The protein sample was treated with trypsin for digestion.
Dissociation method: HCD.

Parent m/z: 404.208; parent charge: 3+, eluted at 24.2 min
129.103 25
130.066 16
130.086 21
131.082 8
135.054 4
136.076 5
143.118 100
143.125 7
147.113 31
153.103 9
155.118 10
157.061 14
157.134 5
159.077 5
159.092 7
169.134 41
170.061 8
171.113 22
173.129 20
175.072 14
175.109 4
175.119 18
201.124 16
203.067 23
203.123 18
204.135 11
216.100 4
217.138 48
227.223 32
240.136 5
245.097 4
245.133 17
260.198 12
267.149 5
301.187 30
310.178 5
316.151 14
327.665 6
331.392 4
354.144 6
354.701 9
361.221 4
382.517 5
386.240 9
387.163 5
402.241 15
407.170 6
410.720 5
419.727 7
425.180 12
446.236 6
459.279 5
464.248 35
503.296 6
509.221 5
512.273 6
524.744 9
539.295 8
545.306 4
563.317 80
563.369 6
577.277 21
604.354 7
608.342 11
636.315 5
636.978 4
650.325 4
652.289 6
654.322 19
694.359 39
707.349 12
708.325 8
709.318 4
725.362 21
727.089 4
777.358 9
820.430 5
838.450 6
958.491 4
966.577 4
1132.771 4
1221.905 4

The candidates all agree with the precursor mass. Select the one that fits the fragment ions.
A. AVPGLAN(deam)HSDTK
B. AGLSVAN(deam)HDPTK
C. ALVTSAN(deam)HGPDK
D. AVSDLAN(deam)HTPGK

AVSDLAN(deam)HTPGK, option D.

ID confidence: 99%
Assigned peaks:
- y1-H2O, 129.103
- y1-NH3, 130.086
- a2, 143.118
- y1, 147.113
- b2-H2O, 153.103
- b2, 171.113
- y2, 204.135
- b3-H2O, 240.136
- y3, 301.187
- internal SDL, 316.151
- y6(2+), 327.665
- internal N(deam)HT, 354.144
- y4, 402.241
- y8-H2O(2+), 410.720
- y8(2+), 419.727
- internal AN(deam)HT, 425.180
- y5, 539.295
- y6-H2O, 636.315
- y6, 654.322
- y7-H2O, 707.349
- y7, 725.362
- y8-H2O, 820.430
- y8, 838.450